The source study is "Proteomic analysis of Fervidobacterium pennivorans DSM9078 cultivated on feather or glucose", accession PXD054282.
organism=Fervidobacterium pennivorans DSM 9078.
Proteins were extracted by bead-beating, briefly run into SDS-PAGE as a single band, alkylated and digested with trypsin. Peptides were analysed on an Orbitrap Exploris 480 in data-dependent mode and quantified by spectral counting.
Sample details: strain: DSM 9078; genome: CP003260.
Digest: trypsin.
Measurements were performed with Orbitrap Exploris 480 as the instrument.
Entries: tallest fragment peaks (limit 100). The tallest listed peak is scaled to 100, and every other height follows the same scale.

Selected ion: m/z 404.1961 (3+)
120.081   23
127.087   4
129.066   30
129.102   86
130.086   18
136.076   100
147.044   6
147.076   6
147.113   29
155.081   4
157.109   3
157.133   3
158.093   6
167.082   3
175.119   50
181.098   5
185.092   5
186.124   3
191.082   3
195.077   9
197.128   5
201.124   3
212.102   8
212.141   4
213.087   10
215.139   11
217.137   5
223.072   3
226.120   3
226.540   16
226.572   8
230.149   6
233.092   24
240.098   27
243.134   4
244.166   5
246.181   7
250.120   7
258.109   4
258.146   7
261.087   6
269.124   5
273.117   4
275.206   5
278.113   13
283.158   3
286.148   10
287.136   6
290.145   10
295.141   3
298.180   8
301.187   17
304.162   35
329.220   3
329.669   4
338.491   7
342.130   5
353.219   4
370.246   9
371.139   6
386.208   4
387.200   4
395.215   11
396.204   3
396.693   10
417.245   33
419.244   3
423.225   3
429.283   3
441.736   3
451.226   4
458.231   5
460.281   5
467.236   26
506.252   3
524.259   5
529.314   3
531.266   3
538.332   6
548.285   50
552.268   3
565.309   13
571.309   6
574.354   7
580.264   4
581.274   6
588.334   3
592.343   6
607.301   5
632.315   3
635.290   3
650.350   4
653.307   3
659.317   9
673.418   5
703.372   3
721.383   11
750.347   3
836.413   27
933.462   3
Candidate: YNPDEYKGPK (0.99)
Modified residues: none | Molecular formula: C55H79N13O18 | Taxon: Fervidobacterium pennivorans | Measured neutral mass: 1209.566 Da | Residues the ladder does not order: none
Peaks accounted for: y1-18 129.102 | y1-17 130.086 | Y immonium 136.076 | y1 147.113 | y2 244.166 | a2 250.120 | b2-17 261.087 | b2 278.113 | y3 301.187 | internal-PDE 342.130 | y4 429.283 | y8-18(2+) 458.231 | y8(2+) 467.236 | y9(2+) 524.259 | y5 592.343 | y6-18 703.372 | y6 721.383 | y7 836.413 | y8 933.462